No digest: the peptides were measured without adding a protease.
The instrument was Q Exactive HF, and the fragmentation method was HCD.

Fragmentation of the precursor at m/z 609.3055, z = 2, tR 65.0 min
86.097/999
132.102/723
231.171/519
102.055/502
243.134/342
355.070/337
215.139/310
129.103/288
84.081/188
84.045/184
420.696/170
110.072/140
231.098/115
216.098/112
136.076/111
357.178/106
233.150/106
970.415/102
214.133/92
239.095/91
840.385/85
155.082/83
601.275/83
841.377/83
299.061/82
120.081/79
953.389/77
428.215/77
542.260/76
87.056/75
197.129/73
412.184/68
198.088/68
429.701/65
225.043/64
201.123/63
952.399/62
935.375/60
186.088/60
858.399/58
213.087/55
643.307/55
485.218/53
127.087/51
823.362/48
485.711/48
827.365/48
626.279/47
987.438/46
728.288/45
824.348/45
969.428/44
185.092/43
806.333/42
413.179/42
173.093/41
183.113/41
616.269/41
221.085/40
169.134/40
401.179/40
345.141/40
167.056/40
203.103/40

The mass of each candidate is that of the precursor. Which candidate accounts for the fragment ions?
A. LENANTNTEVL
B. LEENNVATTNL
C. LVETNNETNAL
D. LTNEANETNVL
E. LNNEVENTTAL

A (LENANTNTEVL). In terms of matched b and y ions, the counts are 9 for A, 2 for B, 1 for C, 5 for D and 1 for E.

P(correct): 0.99
Peak labels: y1 +L 132.102, y2 +V 231.171, b2 +LE 243.134, b3 +N 357.178, b4 +A 428.215, b5 +N 542.260, b6 +T 643.307, b8 +NT 858.399, b9 +E 987.438, b6-17 626.279, b8-18 840.385, b8-17 841.377, b9-18 969.428, b9-17 970.415, a2 215.139, internal NA 186.088, internal NT-18 198.088, internal TE-28 203.103, internal TE-18 213.087, internal NT 216.098, internal TE 231.098, internal NTE 345.141, internal NANT 401.179, E-18 immonium 84.045, L/I immonium 86.097, N immonium 87.056, E immonium 102.055